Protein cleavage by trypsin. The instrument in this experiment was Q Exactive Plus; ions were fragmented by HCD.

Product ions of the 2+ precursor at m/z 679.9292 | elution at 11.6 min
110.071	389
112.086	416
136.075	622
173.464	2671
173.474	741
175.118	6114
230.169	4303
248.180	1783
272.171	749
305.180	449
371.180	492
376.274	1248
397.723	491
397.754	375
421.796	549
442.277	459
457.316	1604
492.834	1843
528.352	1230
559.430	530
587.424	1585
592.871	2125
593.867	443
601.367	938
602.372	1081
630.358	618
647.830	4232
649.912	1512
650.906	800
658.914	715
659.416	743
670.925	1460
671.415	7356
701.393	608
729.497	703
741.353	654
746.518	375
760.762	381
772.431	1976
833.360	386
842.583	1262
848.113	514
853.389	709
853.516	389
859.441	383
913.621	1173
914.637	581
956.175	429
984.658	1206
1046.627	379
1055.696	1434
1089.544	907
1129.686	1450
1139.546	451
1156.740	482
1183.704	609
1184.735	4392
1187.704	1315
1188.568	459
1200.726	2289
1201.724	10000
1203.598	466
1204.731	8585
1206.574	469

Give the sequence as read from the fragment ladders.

For the precursor at m/z 679.9292 in charge state 2+, the neutral mass is 1357.844 Da.

y ladder, read from the C-terminal end, beginning with water plus a proton (19.018):
y1 175.118: +156.100 = R
y? 630.358: +455.240 = an unassigned stretch
y? 701.393: +71.035 = A
y? 772.431: +71.038 = A
MH+ - last y ion: 586.42 = K(+229.16) with the terminal +229.16

Reading the b ions from the N-terminus, with a proton (1.007) as the start:
b1 587.424: +586.417 = K(+229.16) with the terminal +229.16
b3 729.497: +142.073 = a mass that would fit A + A
b4 842.583: +113.086 = L/I
b5 913.621: +71.038 = A
b6 984.658: +71.037 = A
b7 1055.696: +71.038 = A
b8 1184.735: +129.039 = E
Gap between the last b ion and the whole peptide (MH+, less water): 156.11 = R

With a calculated mass of 1357.845 Da, (+229.16)-K(+229.16)AALAAAER is the matched peptide. The ladders do not distinguish L from I.

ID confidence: 0.99
Matched peaks:
  671.415 parent-NH3++
  175.118 y1
  1184.735 b8
  230.169 cleaved tag
  592.871 b8++
  772.431 y8
  492.834 b6++
  457.316 b5++
  587.424 b1
  670.925 parent-H2O++
  1055.696 b7
  842.583 b4
  528.352 b7++
  984.658 b6
  913.621 b5
  729.497 b3
  630.358 y6
  701.393 y7
  421.796 b4++
  559.430 a1
  1156.740 a8
  112.086 imm. R-NH3